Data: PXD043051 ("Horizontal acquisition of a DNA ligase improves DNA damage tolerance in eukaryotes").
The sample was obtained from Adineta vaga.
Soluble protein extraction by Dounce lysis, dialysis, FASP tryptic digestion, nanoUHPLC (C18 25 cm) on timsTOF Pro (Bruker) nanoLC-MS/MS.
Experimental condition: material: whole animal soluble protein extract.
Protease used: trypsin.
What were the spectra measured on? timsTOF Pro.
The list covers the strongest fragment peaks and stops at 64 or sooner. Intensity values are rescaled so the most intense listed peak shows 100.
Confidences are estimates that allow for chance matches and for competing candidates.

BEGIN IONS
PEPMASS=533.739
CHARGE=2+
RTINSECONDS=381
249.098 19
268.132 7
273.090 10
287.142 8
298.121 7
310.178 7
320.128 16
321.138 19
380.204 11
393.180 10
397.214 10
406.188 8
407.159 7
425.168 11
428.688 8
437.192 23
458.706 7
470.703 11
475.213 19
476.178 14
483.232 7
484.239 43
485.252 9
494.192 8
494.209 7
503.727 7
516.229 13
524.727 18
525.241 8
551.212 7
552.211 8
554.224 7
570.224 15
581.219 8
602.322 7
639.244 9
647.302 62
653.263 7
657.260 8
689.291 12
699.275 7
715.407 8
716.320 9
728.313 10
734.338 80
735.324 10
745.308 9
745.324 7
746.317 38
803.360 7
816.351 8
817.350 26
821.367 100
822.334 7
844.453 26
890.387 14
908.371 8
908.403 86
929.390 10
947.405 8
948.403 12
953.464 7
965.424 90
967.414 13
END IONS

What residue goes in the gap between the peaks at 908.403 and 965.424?
The residue matching the gap of 57.021 is glycine (G), residue mass 57.021.

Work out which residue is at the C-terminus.
The residue is lysine (K).

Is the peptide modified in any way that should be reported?
No modifications to list.

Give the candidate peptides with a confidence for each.
1. TGSSSYSSYK: very high, 99%

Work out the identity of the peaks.
310.178 y2
397.214 y3
484.239 y4
647.302 y5
734.338 y6
821.367 y7
908.403 y8
965.424 y9
716.320 y6-H2O
803.360 y7-H2O
890.387 y8-H2O
947.405 y9-H2O
948.403 y9-NH3
524.727 precursor-H2O^2
425.168 internal SSSY

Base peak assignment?
The ion observed at m/z 821.367 is y7. It represents the last 7 residues (SSYSSYK), charge 1+.

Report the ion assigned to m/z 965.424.
Peak at m/z 965.424, assigned y9: the last 9 residues (GSSSYSSYK), charge 1+.

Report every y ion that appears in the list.
y2, y3, y4, y5, y6, y7, y8 and y9.

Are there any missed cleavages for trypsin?
None.